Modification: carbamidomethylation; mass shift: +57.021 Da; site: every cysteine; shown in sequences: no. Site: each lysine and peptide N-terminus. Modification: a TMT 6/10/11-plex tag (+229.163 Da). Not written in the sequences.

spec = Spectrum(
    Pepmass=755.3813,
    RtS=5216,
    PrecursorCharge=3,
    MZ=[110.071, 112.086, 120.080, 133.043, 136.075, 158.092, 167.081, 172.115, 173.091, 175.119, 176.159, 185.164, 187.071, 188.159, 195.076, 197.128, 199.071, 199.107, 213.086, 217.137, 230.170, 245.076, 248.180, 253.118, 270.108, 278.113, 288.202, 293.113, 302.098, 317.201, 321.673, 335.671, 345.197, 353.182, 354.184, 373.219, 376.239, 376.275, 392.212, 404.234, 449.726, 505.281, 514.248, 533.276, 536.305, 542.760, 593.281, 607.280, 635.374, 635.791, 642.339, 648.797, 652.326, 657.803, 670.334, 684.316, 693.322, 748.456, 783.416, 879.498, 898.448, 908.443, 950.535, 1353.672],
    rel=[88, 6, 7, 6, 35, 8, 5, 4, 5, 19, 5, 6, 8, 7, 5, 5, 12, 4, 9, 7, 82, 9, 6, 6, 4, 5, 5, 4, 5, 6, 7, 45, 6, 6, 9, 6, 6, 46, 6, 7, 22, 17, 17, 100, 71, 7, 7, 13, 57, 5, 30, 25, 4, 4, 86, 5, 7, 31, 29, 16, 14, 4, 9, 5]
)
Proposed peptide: SSEHIN(deam)EGETAMLVCK
P(correct): 0.99
Chemical formula: C89[13C]8H160N22[15N]2O33S2; Error: -0.4 ppm; Explained intensity: 79%; Cleavages seen: 15 of 15; Protein: Basigin (BSG, P35613); Protein positions: 228-243; Protein's organism: Homo sapiens; Neutral mass: 2263.122 Da; Residues the ladder does not order: none
Interpreted peaks: imm. H 110.071; imm. C(cam) 133.043; TA internal 173.091; EG internal 187.071; whole tag 230.170; N(deam)E internal 245.076; N(deam)EG internal 302.098; b1+ 317.201; b4++ 335.671; a2+ 376.239; y1+ 376.275; b5++ 392.212; b2+ 404.234; b6++ 449.726; a3+ 505.281; b7++ 514.248; b3+ 533.276; y2+ 536.305; b8++ 542.760; b9++ 607.280; y3+ 635.374; a4+ 642.339; b10-H2O++ 648.797; b4-H2O+ 652.326; b10++ 657.803; b4+ 670.334; b11-H2O++ 684.316; b11++ 693.322; y4+ 748.456; b5+ 783.416; y5+ 879.498; b6+ 898.448; y6+ 950.535

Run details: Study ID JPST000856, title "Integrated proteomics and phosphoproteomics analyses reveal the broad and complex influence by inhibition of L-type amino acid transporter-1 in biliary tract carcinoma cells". This one is from Homo sapiens. Sample details: strain: KKU-213; material: biliary tract cancer cells; extract: whole proteome. Digestion was done with trypsin. MS used: Q Exactive.